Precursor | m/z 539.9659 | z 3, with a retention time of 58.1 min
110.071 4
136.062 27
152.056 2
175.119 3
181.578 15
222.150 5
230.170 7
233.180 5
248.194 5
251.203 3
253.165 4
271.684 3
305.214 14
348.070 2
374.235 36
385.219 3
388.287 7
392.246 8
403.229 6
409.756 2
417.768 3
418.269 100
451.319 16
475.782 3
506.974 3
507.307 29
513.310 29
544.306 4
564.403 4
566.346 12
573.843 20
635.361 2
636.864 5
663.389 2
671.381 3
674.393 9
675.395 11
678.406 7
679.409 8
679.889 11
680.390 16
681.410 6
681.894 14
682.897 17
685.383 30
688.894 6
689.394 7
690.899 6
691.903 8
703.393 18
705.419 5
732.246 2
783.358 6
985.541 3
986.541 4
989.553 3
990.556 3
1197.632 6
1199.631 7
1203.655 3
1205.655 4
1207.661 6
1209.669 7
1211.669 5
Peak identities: 451.319 [y1 +K[TMTpro]]; 566.346 [y2 +D]; 418.269 [y4 2+ +LR]; 475.782 [y5 2+ +D]; 573.843 [y7 2+ +PV]; 783.358 [b4]; 705.419 [y3-NH3]; 409.756 [y4-NH3 2+]; 685.383 [b4-H3PO4]; 507.307 [parent-H3PO4 3+]; 385.219 [internal-DLR]; 305.214 [cleaved tag]
Shortlist:
#1 [TMTpro]-S[Phospho]PVDLRDK[TMTpro] (0.99)
Mods: a TMTpro tag on the N-terminus, phosphorylation on S1 and a TMTpro tag on K8
Elemental formula: C55[13C]14H119N14[15N]4O23P
Theoretical neutral mass: 1616.8784 Da
Intensity explained: 38%
Cleavages seen: 5 of 7
Measured neutral mass: 1616.876 Da
Residues whose order the peaks leave open: P2-V3, L5-R6

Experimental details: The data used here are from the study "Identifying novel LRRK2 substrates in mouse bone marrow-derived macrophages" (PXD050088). Sample from Mus musculus. Conditions of this sample: material: bone marrow-derived macrophages. Proteolytic enzyme: trypsin. MS/MS on Orbitrap Eclipse, fragmentation by HCD.